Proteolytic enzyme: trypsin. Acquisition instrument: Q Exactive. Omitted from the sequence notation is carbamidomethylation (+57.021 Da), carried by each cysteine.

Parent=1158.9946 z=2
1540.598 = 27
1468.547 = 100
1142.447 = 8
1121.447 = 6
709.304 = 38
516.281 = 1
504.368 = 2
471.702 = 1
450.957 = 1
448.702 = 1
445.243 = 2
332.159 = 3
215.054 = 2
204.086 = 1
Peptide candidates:
- FWPAYIAPNDGCTDPCNYR: low, 60%
Ion assignments:
332.159,int(PAY)
445.243,int(PAYI)
516.281,int(PAYIA)
709.304,y5
1142.447,y9
1468.547,y12